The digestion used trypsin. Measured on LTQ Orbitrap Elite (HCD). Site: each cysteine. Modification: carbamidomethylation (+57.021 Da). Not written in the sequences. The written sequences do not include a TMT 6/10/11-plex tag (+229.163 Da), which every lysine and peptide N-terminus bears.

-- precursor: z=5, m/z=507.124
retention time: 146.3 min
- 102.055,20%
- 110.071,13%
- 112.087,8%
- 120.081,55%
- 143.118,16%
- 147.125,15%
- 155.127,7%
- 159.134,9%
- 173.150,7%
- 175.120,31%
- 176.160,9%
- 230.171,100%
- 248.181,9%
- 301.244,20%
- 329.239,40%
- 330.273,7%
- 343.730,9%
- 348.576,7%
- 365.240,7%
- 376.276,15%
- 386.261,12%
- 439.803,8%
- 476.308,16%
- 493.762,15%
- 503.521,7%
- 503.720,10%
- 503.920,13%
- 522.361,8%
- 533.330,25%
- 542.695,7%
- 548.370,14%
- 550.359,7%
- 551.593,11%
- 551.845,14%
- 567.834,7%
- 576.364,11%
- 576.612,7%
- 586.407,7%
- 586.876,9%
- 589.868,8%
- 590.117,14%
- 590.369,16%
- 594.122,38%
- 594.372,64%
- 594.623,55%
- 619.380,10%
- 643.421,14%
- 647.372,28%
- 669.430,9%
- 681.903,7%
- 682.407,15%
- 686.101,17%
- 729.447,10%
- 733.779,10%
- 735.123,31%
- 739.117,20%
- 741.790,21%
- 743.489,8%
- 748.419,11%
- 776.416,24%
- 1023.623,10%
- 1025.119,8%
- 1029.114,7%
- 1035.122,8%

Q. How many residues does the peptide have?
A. Number of residues: 14.

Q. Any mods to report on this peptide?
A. No.

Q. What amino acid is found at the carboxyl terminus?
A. Arginine (R).

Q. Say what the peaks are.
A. y1 = 175.120 | y4++ = 343.730 | y5++ = 522.361 | y5+++ = 348.576 | y6++ = 586.876 | y7++ = 643.421 | y8+++ = 548.370 | y12+++ = 686.101 | y13+++ = 735.123 | b1 = 329.239 | b2 = 476.308 | b3 = 533.330 | b4 = 647.372 | b5 = 776.416 | y4-NH3 = 669.430 | a1 = 301.244 | a4 = 619.380 | a5 = 748.419 | p-H2O^5 = 503.521 | p-NH3^5 = 503.720 | immonium E = 102.055 | immonium R-NH3 = 112.087 | immonium F = 120.081 | tag ion = 230.171 | p-NH3^5 isotope = 503.920

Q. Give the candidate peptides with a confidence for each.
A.
1. VFGNEIKLEKPKGR, probability 0.99

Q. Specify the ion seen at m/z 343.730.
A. The m/z 343.730 peak is y4++, meaning the last 4 residues (PKGR), charge 2+.

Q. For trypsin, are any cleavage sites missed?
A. 2 left uncut: after K7 and K12.